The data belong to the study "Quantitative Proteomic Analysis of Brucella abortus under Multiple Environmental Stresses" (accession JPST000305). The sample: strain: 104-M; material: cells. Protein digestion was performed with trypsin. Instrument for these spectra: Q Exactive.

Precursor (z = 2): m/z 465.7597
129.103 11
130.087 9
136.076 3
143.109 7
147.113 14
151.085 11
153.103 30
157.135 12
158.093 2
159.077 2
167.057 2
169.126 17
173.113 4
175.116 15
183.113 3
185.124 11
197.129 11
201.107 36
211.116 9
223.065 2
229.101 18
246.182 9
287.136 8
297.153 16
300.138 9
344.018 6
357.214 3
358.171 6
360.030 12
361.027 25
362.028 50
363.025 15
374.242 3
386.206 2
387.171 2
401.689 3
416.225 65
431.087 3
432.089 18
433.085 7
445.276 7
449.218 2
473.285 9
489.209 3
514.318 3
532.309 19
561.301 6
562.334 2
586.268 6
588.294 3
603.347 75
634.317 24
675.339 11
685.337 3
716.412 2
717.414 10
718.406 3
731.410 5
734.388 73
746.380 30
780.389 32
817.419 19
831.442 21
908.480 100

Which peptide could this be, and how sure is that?
VPMASAQVK - 99%

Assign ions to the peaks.
y1+ (147.113) | y2+ (246.182) | y3+ (374.242) | y4+ (445.276) | y5+ (532.309) | y6+ (603.347) | y7+ (734.388) | y8+ (831.442) | y8++ (416.225) | b2+ (197.129) | b7+ (685.337) | y1-H2O+ (129.103) | y1-NH3+ (130.087) | y3-NH3+ (357.214) | int. SAQ (287.136) | int. PMA (300.138) | int. ASAQ (358.171) | int. SAQV (386.206) | int. PMAS (387.171) | int. PMASAQ (586.268)